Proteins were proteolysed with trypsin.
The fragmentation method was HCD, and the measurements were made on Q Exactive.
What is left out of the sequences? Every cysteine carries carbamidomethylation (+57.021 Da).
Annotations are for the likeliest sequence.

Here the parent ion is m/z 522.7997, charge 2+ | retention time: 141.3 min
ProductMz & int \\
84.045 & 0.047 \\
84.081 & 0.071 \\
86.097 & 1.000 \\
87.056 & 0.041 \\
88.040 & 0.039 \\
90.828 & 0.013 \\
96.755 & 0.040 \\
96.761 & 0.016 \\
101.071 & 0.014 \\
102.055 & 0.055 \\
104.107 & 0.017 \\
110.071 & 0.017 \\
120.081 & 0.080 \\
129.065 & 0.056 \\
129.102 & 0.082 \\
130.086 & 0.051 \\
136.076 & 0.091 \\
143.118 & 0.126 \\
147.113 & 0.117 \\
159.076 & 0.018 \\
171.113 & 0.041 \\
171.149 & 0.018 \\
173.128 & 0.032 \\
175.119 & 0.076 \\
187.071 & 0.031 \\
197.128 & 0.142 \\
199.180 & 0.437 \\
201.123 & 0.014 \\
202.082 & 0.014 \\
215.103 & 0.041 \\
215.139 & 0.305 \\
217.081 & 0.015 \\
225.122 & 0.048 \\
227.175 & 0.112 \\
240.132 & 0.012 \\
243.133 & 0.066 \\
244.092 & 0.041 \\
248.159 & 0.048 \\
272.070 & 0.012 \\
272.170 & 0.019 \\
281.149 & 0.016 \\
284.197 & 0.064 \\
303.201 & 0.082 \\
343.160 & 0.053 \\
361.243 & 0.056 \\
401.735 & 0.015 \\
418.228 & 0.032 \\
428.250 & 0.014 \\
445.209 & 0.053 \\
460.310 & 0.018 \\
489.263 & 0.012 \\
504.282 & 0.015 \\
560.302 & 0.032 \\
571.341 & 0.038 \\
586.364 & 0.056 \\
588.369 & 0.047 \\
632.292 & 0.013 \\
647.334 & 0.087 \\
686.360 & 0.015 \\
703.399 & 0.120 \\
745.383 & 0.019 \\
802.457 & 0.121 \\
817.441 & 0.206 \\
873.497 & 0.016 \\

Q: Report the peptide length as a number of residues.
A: A total of 9 residues.

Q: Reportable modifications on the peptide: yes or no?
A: No modifications to list.

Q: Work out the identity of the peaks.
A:
y1 +K: 147.113
y2 +T: 248.159
y3 +L: 361.243
y4 +V: 460.310
y5 +Q: 588.369
y6 +D: 703.399
y7 +V: 802.457
y7++: 401.735
b2 +EI: 243.133
y1-H2O: 129.102
y1-NH3: 130.086
y5-NH3: 571.341
b2-H2O: 225.122
a1: 102.055
a2: 215.139
internal VD: 215.103
internal DQ: 244.092
internal VDQ: 343.160
immonium E-H2O: 84.045
immonium K-NH3: 84.081
immonium L/I: 86.097
immonium D: 88.040
immonium Q: 101.071

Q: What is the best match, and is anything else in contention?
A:
#1 EIVDQVLTK	99%

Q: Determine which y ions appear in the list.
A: y1, y2, y3, y4, y5, y6 and y7.

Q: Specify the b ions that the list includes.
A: b2.

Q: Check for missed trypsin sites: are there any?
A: No.

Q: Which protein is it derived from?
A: DUF4062 domain-containing protein (TRIADDRAFT_25733, B3RWW5, Trichoplax adhaerens), residues 458 to 466; it is shared, with other genes numbering 1.